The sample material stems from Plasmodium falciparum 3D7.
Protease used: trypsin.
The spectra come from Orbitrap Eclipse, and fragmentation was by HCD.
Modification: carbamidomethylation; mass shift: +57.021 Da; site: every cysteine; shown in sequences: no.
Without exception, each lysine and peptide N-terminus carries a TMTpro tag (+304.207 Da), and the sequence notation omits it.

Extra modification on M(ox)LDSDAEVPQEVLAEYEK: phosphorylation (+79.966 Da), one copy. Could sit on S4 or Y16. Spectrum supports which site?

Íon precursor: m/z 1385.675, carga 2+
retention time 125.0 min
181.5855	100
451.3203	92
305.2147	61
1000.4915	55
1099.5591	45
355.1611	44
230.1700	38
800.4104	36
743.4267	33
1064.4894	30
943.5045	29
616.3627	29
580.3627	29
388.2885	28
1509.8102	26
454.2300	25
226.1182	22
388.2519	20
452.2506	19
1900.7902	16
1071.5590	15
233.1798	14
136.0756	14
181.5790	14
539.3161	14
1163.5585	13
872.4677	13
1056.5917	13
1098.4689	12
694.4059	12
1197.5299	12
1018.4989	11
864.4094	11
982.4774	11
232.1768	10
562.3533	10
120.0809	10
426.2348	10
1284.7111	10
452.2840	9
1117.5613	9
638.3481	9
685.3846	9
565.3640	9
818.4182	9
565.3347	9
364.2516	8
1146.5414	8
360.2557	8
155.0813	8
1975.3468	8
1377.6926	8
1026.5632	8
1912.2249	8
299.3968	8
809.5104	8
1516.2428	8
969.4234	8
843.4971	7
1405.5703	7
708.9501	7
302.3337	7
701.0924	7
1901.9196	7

The observation of y(3) at 743.4267, y(5) at 943.5045 and y(10) at 1509.8102 is consistent with S4 and inconsistent with Y16. The location is S4: M(ox)LDS(ph)DAEVPQEVLAEYEK.

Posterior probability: 99%
Peak assignments: 451.32 = y(1) | 580.36 = y(2) | 743.43 = y(3) | 872.47 = y(4) | 943.50 = y(5) | 1056.59 = y(6) | 1284.71 = y(8) | 1509.81 = y(10) | 452.25 = b(1) | 565.33 = b(2) | 562.35 = y(2)-H2O | 616.36 = b(3)-CH4SO | 864.41 = b(5)-H3PO4 | 969.42 = b(6)-CH4SO | 1064.49 = b(7)-H3PO4 | 1098.47 = b(7)-CH4SO | 1163.56 = b(8)-H3PO4 | 1197.53 = b(8)-CH4SO | 355.16 = internal PQE | 454.23 = internal EVPQ | 638.35 = internal PQEVLA | 136.08 = imm Y | 305.21 = whole tag